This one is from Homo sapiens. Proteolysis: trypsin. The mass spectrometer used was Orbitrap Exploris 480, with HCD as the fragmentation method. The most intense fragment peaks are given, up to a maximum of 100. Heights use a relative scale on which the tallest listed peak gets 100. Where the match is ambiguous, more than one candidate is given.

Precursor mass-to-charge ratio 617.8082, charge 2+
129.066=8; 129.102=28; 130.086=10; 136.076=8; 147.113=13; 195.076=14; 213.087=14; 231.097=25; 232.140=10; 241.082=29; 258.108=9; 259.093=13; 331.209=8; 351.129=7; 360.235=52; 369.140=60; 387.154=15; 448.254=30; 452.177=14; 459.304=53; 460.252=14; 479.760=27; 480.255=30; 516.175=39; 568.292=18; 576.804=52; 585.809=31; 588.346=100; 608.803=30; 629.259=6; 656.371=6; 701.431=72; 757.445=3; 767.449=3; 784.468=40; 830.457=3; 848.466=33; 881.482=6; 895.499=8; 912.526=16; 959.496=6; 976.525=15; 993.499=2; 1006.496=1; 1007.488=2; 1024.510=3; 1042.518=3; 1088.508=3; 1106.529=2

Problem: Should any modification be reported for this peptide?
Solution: Yes, specifically oxidation on M4.

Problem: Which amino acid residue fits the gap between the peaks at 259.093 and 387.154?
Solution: Delta = 128.061; match: glutamine (Q) (residue mass 128.059).

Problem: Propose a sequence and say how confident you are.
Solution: EEQM[Oxidation]IEVGRK - 0.99

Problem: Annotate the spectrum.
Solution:
129.102  y(1)-H2O+
130.086  y(1)-NH3+
147.113  y(1)+
231.097  a(2)+
241.082  b(2)-H2O+
258.108  internal EQ
259.093  b(2)+
360.235  y(3)+
369.140  b(3)-H2O+
387.154  b(3)+
459.304  y(4)+
479.760  y(8)-H2O++
480.255  y(8)-NH3++
516.175  b(4)-H2O+
585.809  precursor-CH4SO++
588.346  y(5)+
608.803  precursor-H2O++
629.259  b(5)-H2O+
701.431  y(6)+
784.468  y(7)-CH4SO+
830.457  y(7)-H2O+
848.466  y(7)+
912.526  y(8)-CH4SO+
959.496  y(8)-NH3+
976.525  y(8)+
1024.510  b(9)-CH4SO+
1088.508  b(9)+

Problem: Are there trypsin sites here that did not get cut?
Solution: 1 skipped, after R9.

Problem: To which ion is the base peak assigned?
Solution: Ion: y(5)+. m/z: 588.346. Corresponds to the last 5 residues (EVGRK), charge 1+.

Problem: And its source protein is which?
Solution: Transcription factor A, mitochondrial (TFAM, Q00059), residues 219 to 228.